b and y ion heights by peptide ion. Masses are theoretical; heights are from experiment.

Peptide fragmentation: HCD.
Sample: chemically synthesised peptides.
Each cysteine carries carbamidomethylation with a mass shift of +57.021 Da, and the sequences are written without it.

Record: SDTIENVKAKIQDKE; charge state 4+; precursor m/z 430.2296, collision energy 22
148.060 = 3 y1
203.066 = 22 b2
276.155 = 1 y2
304.114 = 3 b3
316.666 = 1 y5 2+
391.559 = 2 y10 3+
416.232 = 2 y7 2+
434.574 = 17 y11 3+
472.268 = 27 y12 3+
480.280 = 3 y8 2+
505.951 = 100 y13 3+
524.286 = 2 b14 3+
529.814 = 1 y9 2+
544.293 = 21 y14 3+
586.835 = 6 y10 2+
651.357 = 30 y11 2+
707.899 = 5 y12 2+

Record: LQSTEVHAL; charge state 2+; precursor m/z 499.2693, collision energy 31
132.102 = 1 y1
203.139 = 5 y2
242.150 = 55 b2
329.182 = 5 b3
335.182 = 3 y6 2+
340.198 = 44 y3
398.203 = 4 b7 2+
433.722 = 22 b8 2+
439.266 = 17 y4
442.727 = 6 y8 2+
568.309 = 9 y5
669.357 = 16 y6
756.389 = 100 y7
866.437 = 4 b8
884.447 = 7 y8

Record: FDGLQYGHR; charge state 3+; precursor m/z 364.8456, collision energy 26
156.593 = 2 y2 2+
175.119 = 22 y1
185.103 = 3 y3 2+
263.103 = 14 b2
266.635 = 3 y4 2+
312.178 = 13 y2
320.124 = 14 b3
330.664 = 9 y5 2+
369.199 = 65 y3
387.206 = 12 y6 2+
415.717 = 15 y7 2+
433.208 = 4 b4
473.230 = 18 y8 2+
532.263 = 100 y4
561.267 = 1 b5
660.321 = 61 y5
773.405 = 3 y6

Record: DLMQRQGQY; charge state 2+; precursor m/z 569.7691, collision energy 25
182.081 = 90 y1
229.118 = 100 b2
310.140 = 18 y2
360.159 = 20 b3
367.161 = 10 y3
415.203 = 15 b7 2+
455.714 = 77 y7 2+
479.232 = 35 b8 2+
495.220 = 12 y4
512.256 = 10 y8 2+
644.318 = 30 b5
651.321 = 50 y5
772.377 = 30 b6
779.379 = 88 y6
829.398 = 25 b7
910.420 = 73 y7
957.457 = 48 b8
1023.504 = 5 y8

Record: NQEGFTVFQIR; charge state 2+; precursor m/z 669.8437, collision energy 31
175.119 = 23 y1
243.109 = 46 b2
288.203 = 9 y2
372.151 = 15 b3
416.262 = 9 y3
563.330 = 41 y4
662.398 = 26 y5
763.446 = 62 y6
910.515 = 22 y7
967.536 = 100 y8
1096.579 = 94 y9

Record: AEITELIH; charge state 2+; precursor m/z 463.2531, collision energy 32
156.077 = 100 y1
201.087 = 81 b2
269.161 = 40 y2
306.671 = 4 y5 2+
314.171 = 3 b3
363.213 = 2 y6 2+
382.245 = 17 y3
415.219 = 2 b4
511.287 = 19 y4
612.335 = 59 y5
725.419 = 27 y6
854.462 = 1 y7

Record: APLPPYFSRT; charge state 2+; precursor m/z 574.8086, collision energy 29
169.097 = 19 b2
282.181 = 7 b3
379.234 = 3 b4
385.695 = 7 y6 2+
434.222 = 100 y7 2+
490.764 = 1 y8 2+
510.267 = 1 y4
539.290 = 1 y9 2+
673.330 = 2 y5
770.383 = 14 y6
867.436 = 31 y7
980.520 = 6 y8

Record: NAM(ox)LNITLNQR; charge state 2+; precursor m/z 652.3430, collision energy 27
175.119 = 6 y1
186.087 = 13 b2
303.178 = 8 y2
333.123 = 60 b3
417.220 = 29 y3
446.207 = 14 b4
530.305 = 25 y4
559.803 = 19 y9 2+
560.250 = 8 b5
595.322 = 5 y10 2+
631.352 = 100 y5
673.334 = 15 b6
744.436 = 42 y6
774.381 = 3 b7
858.479 = 85 y7
887.466 = 1 b8
971.563 = 61 y8
1118.599 = 14 y9
1129.567 = 1 b10

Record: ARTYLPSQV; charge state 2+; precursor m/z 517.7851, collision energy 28
118.086 = 5 y1
246.145 = 7 y2
303.174 = 2 b5 2+
333.177 = 2 y3
351.700 = 9 b6 2+
395.216 = 3 b7 2+
430.230 = 18 y4
459.246 = 1 b8 2+
492.257 = 8 b4
605.341 = 100 b5
702.393 = 1 b6
789.425 = 17 b7
917.484 = 10 b8

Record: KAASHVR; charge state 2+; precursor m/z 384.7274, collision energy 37
175.119 = 43 y1
200.139 = 2 b2
249.643 = 4 y4 2+
271.176 = 1 b3
274.187 = 11 y2
285.161 = 3 y5 2+
411.246 = 10 y3
498.278 = 21 y4
569.315 = 60 y5
640.353 = 100 y6

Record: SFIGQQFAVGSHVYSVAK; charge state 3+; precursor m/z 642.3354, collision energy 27
147.113 = 3 y1
218.150 = 4 y2
235.108 = 48 b2
317.218 = 1 y3
348.192 = 9 b3
404.250 = 3 y4
405.213 = 3 b4
474.251 = 6 y9 2+
523.785 = 4 y10 2+
533.272 = 2 b5
559.304 = 9 y11 2+
567.314 = 4 y5
632.838 = 13 y12 2+
661.330 = 1 b6
666.382 = 2 y6
696.867 = 17 y13 2+
760.896 = 9 y14 2+
789.407 = 100 y15 2+
803.441 = 3 y7
845.949 = 49 y16 2+
890.473 = 4 y8
947.495 = 20 y9
1046.563 = 9 y10
1117.600 = 8 y11
1264.668 = 5 y12
1392.727 = 1 y13

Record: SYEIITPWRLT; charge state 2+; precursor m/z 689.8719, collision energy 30
120.066 = 15 y1
233.150 = 3 y2
251.103 = 60 b2
336.695 = 4 y5 2+
380.145 = 91 b3
389.251 = 4 y3
493.229 = 35 b4
575.330 = 4 y4
606.313 = 4 b5
672.383 = 83 y5
707.361 = 3 b6
773.430 = 100 y6
886.515 = 82 y7
999.599 = 29 y8
1128.641 = 21 y9